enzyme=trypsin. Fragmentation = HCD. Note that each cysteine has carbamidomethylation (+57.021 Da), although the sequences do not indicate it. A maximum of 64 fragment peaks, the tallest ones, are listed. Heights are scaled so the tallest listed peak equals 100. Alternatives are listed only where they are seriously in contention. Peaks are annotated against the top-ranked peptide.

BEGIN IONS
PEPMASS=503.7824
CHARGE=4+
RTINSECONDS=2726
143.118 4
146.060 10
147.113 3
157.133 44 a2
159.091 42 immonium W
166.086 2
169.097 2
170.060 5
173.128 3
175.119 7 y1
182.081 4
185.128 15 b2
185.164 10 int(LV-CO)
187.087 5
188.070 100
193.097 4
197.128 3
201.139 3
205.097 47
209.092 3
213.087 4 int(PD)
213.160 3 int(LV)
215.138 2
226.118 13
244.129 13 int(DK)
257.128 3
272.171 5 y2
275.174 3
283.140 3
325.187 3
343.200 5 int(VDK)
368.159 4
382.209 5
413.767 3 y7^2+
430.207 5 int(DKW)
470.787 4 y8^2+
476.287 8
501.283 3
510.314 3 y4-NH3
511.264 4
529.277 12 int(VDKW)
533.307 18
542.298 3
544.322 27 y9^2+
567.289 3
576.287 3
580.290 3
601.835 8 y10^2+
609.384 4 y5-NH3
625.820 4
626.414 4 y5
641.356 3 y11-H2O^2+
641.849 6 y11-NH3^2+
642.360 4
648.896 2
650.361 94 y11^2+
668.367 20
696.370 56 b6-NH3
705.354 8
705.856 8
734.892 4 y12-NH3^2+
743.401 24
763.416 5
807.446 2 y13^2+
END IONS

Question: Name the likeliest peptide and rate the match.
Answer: ALVDKWPDFNTVVVRPR (confidence 0.99)

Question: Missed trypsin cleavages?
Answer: 1, namely after K5.

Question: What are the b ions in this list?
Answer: b2.

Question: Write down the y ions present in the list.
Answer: y1, y2, y5, y7, y8, y9, y10, y11 and y13.

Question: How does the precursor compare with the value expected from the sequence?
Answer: We calculate m/z 503.7824, so the error is +0.1 ppm.